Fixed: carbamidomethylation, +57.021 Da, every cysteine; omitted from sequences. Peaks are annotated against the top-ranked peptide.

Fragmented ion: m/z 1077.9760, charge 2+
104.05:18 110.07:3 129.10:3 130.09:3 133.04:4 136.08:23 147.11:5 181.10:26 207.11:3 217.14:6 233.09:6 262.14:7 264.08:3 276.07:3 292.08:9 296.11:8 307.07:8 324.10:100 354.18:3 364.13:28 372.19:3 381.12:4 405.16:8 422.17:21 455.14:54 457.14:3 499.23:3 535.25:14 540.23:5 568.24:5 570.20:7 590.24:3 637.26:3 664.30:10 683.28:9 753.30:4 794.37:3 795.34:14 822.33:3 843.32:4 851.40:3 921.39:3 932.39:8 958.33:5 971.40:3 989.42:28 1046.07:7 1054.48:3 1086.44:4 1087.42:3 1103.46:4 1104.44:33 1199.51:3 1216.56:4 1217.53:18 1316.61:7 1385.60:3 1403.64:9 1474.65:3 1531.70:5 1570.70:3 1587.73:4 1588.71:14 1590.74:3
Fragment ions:
147.11: y1
262.14: y2
422.17: y3
535.25: y4
664.30: y5
795.34: y6
932.39: y7
989.42: y8
1103.46: y9
1587.73: y15
794.37: y15^2
324.10: b2
455.14: b3
753.30: b7
129.10: y1-H2O
130.09: y1-NH3
971.40: y8-H2O
1086.44: y9-NH3
1199.51: y10-NH3
1570.70: y15-NH3
822.33: b8-H2O
921.39: b9-H2O
296.11: a2
264.08: int. CM-CO
276.07: int. CD
292.08: int. CM
405.16: int. CMI
104.05: immonium M
110.07: immonium H
133.04: immonium C(cam)
136.08: immonium Y
Likeliest peptide: YCMIGGASVINGHMEICDK, very high
Mass error: +0.4 ppm
Explained intensity: 60%
Bond coverage: 13 of 18
Neutral mass: 2153.937 Da
Residues whose order the peaks leave open: Y1-C2, G5-A7, S8-I10

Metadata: Enzyme used for proteolysis: trypsin. Fragmentation was carried out by HCD, with Q Exactive HF as the instrument.